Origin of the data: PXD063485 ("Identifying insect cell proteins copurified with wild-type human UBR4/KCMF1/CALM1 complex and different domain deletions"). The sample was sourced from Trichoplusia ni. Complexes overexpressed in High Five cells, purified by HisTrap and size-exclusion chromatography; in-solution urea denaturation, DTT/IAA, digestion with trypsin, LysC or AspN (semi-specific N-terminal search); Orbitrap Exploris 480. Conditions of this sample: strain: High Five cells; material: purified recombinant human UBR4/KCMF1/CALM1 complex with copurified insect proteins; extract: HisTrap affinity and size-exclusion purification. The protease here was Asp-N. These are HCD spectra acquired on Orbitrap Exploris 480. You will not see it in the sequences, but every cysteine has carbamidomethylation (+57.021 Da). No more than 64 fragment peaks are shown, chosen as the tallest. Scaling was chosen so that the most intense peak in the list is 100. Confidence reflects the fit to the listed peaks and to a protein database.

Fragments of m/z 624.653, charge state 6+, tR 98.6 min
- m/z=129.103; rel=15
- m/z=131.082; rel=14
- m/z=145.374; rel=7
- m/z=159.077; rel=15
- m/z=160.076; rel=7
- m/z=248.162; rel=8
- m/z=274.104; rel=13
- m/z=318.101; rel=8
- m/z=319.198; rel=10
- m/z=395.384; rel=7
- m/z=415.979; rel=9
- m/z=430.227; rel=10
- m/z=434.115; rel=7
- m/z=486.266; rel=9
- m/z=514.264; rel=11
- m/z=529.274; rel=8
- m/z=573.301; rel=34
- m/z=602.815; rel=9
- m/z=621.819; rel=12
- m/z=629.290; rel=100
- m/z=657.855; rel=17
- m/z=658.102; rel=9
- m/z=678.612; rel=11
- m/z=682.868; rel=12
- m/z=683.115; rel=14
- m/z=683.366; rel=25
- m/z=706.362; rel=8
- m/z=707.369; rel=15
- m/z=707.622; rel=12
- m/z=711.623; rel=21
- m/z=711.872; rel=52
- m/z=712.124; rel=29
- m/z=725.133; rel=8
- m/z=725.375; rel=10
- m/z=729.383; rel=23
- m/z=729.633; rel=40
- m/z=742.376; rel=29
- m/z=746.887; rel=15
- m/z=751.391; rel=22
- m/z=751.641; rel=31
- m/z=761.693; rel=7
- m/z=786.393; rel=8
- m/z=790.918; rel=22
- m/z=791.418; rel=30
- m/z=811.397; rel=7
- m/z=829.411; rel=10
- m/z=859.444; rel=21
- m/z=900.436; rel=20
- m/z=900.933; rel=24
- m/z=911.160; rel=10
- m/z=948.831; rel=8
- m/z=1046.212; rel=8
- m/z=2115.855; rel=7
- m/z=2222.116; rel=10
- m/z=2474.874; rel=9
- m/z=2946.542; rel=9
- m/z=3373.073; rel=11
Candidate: DRLEDLSADTAEARAANILHGLGFTRDMQQKATK
Assignment confidence: good, 90%
Mods: none
Chemical formula: C157H260N50O54S
Calculated monoisotopic mass: 3741.8857 Da
Cleavages seen: 8 of 33
Measured neutral mass: 3741.874 Da
Order not fixed by the main ion series: D1-E4, A8-L19, G21-K31, T33-K34
Ions assigned:
129.103,y1-H2O
248.162,y2
274.104,SAD internal
319.198,y3
486.266,a4
514.264,b4
573.301,y15^3+
621.819,parent-NH3^6+
629.290,b5
742.376,b6
790.918,y14^2+
791.418,y14^2+ iso1
811.397,b7-H2O
829.411,b7
859.444,y15^2+